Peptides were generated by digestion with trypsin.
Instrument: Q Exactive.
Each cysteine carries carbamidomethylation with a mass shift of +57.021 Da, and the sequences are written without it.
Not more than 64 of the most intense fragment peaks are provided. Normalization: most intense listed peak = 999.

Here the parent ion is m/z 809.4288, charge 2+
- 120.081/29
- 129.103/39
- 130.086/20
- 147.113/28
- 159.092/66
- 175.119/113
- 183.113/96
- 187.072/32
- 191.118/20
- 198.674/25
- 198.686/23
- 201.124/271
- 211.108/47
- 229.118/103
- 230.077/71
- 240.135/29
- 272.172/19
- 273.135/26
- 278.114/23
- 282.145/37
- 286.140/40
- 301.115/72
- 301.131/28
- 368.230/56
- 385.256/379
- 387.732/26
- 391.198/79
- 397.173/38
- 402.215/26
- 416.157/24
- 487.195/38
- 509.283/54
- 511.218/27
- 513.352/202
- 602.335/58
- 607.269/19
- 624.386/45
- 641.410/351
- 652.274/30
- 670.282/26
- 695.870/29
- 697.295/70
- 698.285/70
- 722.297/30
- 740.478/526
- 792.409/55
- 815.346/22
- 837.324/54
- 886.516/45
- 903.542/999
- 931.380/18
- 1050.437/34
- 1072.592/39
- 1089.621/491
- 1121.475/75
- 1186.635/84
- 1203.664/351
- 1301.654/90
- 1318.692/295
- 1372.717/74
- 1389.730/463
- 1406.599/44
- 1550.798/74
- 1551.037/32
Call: EVADNWYVQKPIR (90%)
Modifications: none | Chemical formula: C74H112N20O21 | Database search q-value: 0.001 | Neutral mass: 1616.843 Da
Labelled peaks:
175.119 → y1
385.256 → y3
513.352 → y4
641.410 → y5
740.478 → y6
903.542 → y7
1089.621 → y8
1203.664 → y9
602.335 → y9²⁺
1318.692 → y10
1389.730 → y11
229.118 → b2
368.230 → y3-NH3
624.386 → y5-NH3
886.516 → y7-NH3
1072.592 → y8-NH3
1186.635 → y9-NH3
1301.654 → y10-NH3
211.108 → b2-H2O
282.145 → b3-H2O
397.173 → b4-H2O
511.218 → b5-H2O
697.295 → b6-H2O
698.285 → b6-NH3
201.124 → a2
187.072 → int AD
230.077 → int DN
273.135 → int NW-CO
286.140 → int VAD
301.115 → int ADN
301.131 → int NW
391.198 → int YVQ
416.157 → int DNW
487.195 → int ADNW
159.092 → imm(W)